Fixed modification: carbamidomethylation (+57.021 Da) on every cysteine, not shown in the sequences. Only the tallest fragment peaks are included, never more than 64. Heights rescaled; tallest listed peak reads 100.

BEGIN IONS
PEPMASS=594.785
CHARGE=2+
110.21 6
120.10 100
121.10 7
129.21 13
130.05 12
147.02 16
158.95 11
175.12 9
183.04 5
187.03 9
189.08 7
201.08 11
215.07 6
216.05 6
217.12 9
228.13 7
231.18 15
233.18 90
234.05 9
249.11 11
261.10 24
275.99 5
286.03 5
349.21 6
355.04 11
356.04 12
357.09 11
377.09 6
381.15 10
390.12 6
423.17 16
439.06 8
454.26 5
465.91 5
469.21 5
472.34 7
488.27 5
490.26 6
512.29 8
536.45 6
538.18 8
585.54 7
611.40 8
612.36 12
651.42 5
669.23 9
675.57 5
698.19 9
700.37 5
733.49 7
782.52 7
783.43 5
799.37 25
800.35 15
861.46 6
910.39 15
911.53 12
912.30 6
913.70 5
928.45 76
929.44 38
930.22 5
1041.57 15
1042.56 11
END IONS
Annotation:
129.21,y1-H2O
147.02,y1
233.18,a2
261.10,b2
390.12,b3
423.17,y3
538.18,y4
651.42,b5
698.19,y5
799.37,y6
800.35,y6 isotope
910.39,y7-H2O
928.45,y7
1041.57,y8
ID: FLETCDYIK - high
Formula: C54H81N11O17S
Explained intensity: 40%
Cleavages seen: 7 of 8
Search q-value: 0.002
Neutral mass: 1187.555 Da
Order not shown by the fragments: Y7-I8

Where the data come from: Taxon: Arabidopsis thaliana. Digestion protease: trypsin. The measurements were made on Orbitrap Fusion. MS2 resolution: low (0.5 m/z tolerance).